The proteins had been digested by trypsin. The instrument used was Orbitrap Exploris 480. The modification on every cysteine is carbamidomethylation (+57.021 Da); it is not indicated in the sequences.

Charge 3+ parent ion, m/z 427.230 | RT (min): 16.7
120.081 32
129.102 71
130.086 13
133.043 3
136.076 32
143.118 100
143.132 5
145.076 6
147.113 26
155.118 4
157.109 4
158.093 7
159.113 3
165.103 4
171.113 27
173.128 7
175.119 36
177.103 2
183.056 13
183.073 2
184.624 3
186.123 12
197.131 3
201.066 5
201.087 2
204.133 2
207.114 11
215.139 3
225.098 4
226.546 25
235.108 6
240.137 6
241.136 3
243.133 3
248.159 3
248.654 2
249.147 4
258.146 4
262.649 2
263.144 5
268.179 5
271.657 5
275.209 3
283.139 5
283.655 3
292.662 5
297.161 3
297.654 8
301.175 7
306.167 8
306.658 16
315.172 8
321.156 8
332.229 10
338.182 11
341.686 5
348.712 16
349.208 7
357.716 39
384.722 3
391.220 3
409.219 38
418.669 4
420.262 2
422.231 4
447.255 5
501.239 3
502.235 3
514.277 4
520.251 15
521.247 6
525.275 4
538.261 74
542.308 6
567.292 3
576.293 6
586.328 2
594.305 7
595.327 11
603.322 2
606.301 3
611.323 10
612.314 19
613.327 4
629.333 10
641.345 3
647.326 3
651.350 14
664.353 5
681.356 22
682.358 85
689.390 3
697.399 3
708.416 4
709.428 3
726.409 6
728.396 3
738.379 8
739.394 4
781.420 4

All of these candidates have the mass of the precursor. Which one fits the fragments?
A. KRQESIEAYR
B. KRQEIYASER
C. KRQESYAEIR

A = KRQESIEAYR. Counting the matched b and y ions gives 11 for A, 5 for B and 8 for C.

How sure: 99%
Annotated peaks: {"175.119": "y1", "338.182": "y2", "409.219": "y3", "538.261": "y4", "651.350": "y5", "738.379": "y6", "576.293": "y9++", "542.308": "b4", "271.657": "b4++", "629.333": "b5", "315.172": "b5++", "157.109": "y1-H2O", "158.093": "y1-NH3", "321.156": "y2-NH3", "520.251": "y4-H2O", "567.292": "y9-H2O++", "268.179": "b2-NH3", "525.275": "b4-NH3", "262.649": "b4-H2O++", "263.144": "b4-NH3++", "611.323": "b5-H2O", "612.314": "b5-NH3", "306.167": "b5-H2O++", "306.658": "b5-NH3++", "501.239": "int. RQES", "136.076": "imm Y"}
Further peaks fit a co-eluting peptide: AVSFDGKK (2+, m/z 426.23): y1 147.113, b2 171.113, b3 258.146, y2 275.209, y3 332.229, y4 447.255, y6 681.356